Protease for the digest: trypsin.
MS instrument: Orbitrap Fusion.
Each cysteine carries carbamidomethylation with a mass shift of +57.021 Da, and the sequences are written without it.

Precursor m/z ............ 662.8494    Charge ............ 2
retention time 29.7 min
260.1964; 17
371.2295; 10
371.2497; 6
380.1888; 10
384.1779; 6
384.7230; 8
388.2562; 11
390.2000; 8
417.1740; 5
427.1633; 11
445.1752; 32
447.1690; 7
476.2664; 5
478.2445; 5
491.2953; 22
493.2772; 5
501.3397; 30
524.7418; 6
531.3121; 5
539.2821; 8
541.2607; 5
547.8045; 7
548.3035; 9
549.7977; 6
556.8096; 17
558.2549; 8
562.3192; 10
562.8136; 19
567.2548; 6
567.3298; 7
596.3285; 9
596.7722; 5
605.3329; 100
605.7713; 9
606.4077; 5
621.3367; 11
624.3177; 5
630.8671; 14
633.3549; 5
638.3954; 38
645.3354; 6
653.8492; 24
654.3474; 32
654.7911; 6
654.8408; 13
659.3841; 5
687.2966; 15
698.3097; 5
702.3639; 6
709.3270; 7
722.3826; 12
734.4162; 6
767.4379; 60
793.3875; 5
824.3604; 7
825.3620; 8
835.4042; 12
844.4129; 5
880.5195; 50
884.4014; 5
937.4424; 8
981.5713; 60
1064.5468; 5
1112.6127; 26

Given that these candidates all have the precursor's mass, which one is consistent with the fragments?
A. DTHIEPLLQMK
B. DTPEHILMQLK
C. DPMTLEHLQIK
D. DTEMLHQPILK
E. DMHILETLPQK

C, DPMTLEHLQIK. Totals of matched b and y ions: 1 for A, 4 for B, 16 for C, 2 for D and 1 for E.

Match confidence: confident, 99%
Fragment ions:
mz,ion
260.1964,y2
371.2295,y3-NH3
388.2562,y3
427.1633,b4-H2O
445.1752,b4
491.2953,y8++
493.2772,internal-LEHL
501.3397,y4
524.7418,b9-NH3++
547.8045,y9-H2O++
548.3035,y9-NH3++
556.8096,y9++
558.2549,b5
596.3285,y10-H2O++
605.3329,y10++
638.3954,y5
653.8492,precursor-H2O++
654.3474,precursor-H2O++ 13C
687.2966,b6
767.4379,y6
824.3604,b7
880.5195,y7
937.4424,b8
981.5713,y8
1112.6127,y9